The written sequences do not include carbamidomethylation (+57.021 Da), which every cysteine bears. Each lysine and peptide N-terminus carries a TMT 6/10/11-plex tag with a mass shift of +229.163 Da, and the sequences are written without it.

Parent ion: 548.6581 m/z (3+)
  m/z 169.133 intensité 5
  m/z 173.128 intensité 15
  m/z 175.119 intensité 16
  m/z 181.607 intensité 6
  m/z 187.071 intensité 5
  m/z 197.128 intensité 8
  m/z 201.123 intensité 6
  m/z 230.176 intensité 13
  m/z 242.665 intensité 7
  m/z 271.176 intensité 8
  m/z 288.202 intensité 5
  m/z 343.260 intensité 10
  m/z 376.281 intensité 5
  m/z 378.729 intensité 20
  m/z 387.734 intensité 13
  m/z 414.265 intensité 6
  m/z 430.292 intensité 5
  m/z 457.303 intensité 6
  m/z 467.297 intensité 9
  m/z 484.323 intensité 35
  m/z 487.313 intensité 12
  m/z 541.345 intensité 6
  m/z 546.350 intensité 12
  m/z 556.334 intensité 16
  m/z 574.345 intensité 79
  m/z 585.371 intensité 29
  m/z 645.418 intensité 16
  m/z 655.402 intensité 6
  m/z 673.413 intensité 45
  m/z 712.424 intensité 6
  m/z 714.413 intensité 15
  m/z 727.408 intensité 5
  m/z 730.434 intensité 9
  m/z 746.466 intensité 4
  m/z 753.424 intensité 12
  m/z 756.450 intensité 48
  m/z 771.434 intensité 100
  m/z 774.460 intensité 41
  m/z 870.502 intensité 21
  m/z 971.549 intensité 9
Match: LSGSVTVGETPVIR (0.99)
Molecular formula: C69[13C]4H127N18[15N]O23 | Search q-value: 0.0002 | Source protein: PTS system glucose-specific EIIA component (crr, P69783) | Taxon: Escherichia coli | Precursor neutral mass: 1642.952 Da | Residues whose order the peaks leave open: L1-S4, P11-V12
Assignments:
y1 175.119
y2 288.202
y4 484.323
y4++ 242.665
y5 585.371
y6 714.413
y7 771.434
y8 870.502
y9 971.549
b4 574.345
b5 673.413
b6 774.460
y2-NH3 271.176
y4-NH3 467.297
y7-H2O 753.424
b5-H2O 655.402
b6-H2O 756.450
int PV-CO 169.133
int VT-CO 173.128
int GE 187.071
int PV 197.128
int VT 201.123

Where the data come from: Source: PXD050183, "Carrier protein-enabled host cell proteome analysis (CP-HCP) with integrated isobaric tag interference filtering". Sample: Escherichia coli. Conditions of this sample: strain: DH5-alpha; material: cell lysate digest; medium: LB broth. The peptides come from proteins digested with trypsin. For these measurements the instrument was Orbitrap Fusion and fragmentation was done by HCD.